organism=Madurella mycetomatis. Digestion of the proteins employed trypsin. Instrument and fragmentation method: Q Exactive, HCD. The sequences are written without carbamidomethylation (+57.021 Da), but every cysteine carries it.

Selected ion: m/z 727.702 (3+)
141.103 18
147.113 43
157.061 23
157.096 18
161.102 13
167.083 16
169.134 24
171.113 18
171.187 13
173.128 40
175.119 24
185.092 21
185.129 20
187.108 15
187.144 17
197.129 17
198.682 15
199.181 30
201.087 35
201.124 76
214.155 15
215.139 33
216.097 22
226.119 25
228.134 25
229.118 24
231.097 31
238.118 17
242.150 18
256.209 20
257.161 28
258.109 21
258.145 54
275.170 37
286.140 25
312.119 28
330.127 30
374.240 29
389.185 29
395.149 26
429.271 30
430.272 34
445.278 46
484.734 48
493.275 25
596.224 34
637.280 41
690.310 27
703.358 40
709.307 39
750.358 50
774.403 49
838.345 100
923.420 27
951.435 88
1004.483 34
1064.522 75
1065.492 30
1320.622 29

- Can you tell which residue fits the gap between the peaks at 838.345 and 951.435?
  A residue mass of 113.084, that of leucine or isoleucine (L/I), matches the observed gap of 113.090.

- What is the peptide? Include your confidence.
  SNPCHIELILTEAEEAVQK
Match probability: 0.99
Competing matches: -

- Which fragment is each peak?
  147.113 y1 | 275.170 y2 | 374.240 y3 | 445.278 y4 | 703.358 y6 | 774.403 y7 | 1004.483 y9 | 596.224 b5 | 709.307 b6 | 838.345 b7 | 951.435 b8 | 1064.522 b9 | 257.161 y2-H2O | 258.145 y2-NH3 | 312.119 int. EAE-H2O | 330.127 int. EAE | 395.149 int. PCH | 493.275 int. HIEL | 637.280 int. PCHIE | 750.358 int. PCHIEL

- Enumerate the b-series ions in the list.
  b5, b6, b7, b8 and b9.

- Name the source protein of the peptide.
  Large ribosomal subunit protein uL22 (MMYC01_204775, A0A175W5M6), residues 164 to 182.